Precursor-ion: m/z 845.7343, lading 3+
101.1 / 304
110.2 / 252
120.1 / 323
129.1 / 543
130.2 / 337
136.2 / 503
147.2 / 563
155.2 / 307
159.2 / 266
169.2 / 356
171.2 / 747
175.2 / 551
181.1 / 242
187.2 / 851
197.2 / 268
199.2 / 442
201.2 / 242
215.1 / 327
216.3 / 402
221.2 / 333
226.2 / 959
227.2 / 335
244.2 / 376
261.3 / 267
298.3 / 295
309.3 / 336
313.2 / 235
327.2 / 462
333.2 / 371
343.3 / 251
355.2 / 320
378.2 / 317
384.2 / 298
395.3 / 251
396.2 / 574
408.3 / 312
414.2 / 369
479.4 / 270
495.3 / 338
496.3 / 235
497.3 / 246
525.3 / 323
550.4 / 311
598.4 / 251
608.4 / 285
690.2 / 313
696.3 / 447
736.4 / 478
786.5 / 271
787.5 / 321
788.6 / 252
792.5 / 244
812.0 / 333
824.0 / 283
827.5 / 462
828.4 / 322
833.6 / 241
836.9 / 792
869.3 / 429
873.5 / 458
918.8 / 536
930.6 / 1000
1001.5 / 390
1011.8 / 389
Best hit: TPQSVSVVTN(deam)EEMQMHQFQSVK - 55%; or TPQSVSVVTNEEMQ(deam)MHQFQSVK - 35%
The doubt is over which residue is modified.
Peak annotations, assuming the first: 110.2 = imm H; 120.1 = imm F; 129.1 = y1-H2O; 147.2 = y1; 171.2 = a2; 181.1 = b2-H2O; 199.2 = b2; 327.2 = b3; 333.2 = y3; 396.2 = b4-H2O; 414.2 = b4; 495.3 = b5-H2O; 608.4 = y5; 736.4 = y6; 869.3 = y14++; 873.5 = y7

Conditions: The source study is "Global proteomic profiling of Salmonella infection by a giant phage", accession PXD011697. Experimental condition: organism: Salmonella enterica serovar Typhimurium; material: cells; medium: M9CA medium with glucose. Digestion of the proteins employed trypsin. Measurements were performed with Orbitrap Fusion Lumos as the instrument. Fragment masses are of low resolution, good to about 0.5 m/z.